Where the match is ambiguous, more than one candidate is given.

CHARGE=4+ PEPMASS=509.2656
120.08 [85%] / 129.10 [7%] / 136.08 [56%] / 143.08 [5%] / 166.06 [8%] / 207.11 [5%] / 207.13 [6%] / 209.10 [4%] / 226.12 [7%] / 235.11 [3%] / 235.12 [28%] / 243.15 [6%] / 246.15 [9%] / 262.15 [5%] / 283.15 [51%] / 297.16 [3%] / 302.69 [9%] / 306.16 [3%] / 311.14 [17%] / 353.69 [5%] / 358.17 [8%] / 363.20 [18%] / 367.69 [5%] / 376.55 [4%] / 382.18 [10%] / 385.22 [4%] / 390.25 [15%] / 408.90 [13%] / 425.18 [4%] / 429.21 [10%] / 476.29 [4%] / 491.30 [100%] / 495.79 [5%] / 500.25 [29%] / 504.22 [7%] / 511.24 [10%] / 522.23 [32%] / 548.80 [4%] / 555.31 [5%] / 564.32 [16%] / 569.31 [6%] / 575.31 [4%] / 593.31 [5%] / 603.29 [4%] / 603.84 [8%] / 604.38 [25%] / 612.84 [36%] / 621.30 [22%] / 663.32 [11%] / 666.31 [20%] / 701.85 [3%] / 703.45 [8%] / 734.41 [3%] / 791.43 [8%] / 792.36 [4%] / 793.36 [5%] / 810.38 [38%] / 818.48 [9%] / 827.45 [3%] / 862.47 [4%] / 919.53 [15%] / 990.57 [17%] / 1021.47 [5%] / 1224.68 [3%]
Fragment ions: 390.25 y3 +SRK, 491.30 y4 +T, 246.15 y4^2+, 604.38 y5 +I, 302.69 y5^2+, 703.45 y6 +V, 818.48 y7 +D, 919.53 y8 +T, 990.57 y9 +A, 495.79 y9^2+, 564.32 y10^2+ +H, 376.55 y10^3+, 1224.68 y11 +P, 612.84 y11^2+, 408.90 y11^3+, 734.41 y13^2+ +KD, 791.43 y14^2+ +N, 862.47 y16^2+ +AA, 575.31 y16^3+, 311.14 b2 +FY, 382.18 b3 +A, 810.38 b7, 666.31 b12^2+, 129.10 y1-18, 555.31 y10-18^2+, 603.84 y11-18^2+, 793.36 b7-17, 283.15 a2, 143.08 int. AA, 207.11 int. YA-28, 207.13 int. PH-28, 209.10 int. HA, 235.11 int. YA, 235.12 int. PH, 243.15 int. NK, 306.16 int. PHA, 358.17 int. NKD, 385.22 int. AANK, 425.18 int. HATD, 429.21 int. ANKD, 522.23 int. PHATD, 621.30 int. PHATDV, 120.08 Imm-F, 136.08 Imm-Y
Peptide candidates: {"FYAANKDPHATDVITSRK": "99%"}
Modified residues: none; Molecular formula: C90H140N26O28; Calculated mass: 2033.0330 Da; Bond coverage: 13 of 17; Protein: La-related protein 1-like (LOC113508673, A0A7E5X2W4); Position in protein: 956-973; Organism: Trichoplusia ni

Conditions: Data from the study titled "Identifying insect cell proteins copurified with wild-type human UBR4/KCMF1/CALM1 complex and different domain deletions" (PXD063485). Derived from Trichoplusia ni. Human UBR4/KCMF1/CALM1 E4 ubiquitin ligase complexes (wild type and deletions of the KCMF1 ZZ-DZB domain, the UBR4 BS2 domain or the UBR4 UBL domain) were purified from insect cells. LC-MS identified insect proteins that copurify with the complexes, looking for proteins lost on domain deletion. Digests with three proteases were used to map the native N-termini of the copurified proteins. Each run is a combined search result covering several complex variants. Conditions of this sample: strain: High Five cells; material: purified recombinant human UBR4/KCMF1/CALM1 complex with copurified insect proteins; extract: HisTrap affinity and size-exclusion purification. Cleaved with trypsin. Note that the data were acquired on Orbitrap Exploris 480 with HCD fragmentation.